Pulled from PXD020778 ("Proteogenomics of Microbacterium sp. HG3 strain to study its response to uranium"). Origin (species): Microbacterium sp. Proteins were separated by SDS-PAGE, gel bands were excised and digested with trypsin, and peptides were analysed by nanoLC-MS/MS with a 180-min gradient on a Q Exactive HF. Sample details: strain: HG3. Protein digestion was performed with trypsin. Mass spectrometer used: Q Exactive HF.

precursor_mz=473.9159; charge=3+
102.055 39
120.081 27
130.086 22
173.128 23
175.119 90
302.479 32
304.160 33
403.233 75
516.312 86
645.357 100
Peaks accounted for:
y1: 175.12
y2: 304.16
y3: 403.23
y4: 516.31
y5: 645.36
imm(E): 102.06
Hits:
1. SGTTSEVLELVER (fairly confident)
Chemical formula: C59H102N16O24; Calculated monoisotopic mass: 1418.7253 Da; Matched intensity: 80%; Bonds covered: 5 of 12; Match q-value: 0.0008; Observed mass: 1418.726 Da